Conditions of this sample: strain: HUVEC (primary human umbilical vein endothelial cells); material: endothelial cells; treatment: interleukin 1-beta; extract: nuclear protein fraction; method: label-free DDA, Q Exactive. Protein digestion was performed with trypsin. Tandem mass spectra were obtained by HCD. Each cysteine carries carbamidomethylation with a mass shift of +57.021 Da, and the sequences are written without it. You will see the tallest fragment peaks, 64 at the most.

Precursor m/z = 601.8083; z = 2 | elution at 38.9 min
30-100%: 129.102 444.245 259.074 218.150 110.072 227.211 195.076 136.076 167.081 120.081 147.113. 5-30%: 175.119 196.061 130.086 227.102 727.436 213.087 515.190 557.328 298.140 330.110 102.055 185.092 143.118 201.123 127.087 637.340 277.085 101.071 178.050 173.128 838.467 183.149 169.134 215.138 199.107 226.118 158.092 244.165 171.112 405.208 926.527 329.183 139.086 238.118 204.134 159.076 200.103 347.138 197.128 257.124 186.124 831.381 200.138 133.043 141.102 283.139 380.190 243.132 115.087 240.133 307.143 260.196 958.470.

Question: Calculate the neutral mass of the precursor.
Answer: 1201.602 Da, calculated as (m/z − 1.00728) × 2.

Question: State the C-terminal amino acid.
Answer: It is lysine (K).

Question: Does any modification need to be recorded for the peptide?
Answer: Reportable modification: yes; oxidation on M2.

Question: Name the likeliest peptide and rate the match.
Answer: EM[Oxidation]AQGLLPEAK
Estimated confidence: very strong, 99%

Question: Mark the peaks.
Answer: {"imm Q": 101.071, "a1": 102.055, "y1-H2O": 129.102, "y1-NH3": 130.086, "y1": 147.113, "y2-H2O": 200.138, "y2-NH3": 201.123, "b2-CH4SO": 213.087, "y2": 218.150, "int AQG": 257.124, "b2-H2O": 259.074, "b2": 277.085, "int PEA": 298.140, "y3-H2O": 329.183, "b3-H2O": 330.110, "int M[Oxidation]AQ": 347.138, "y4": 444.245, "b5-H2O": 515.190, "y5": 557.328, "y7": 727.436, "y8-NH3": 838.467, "y9": 926.527}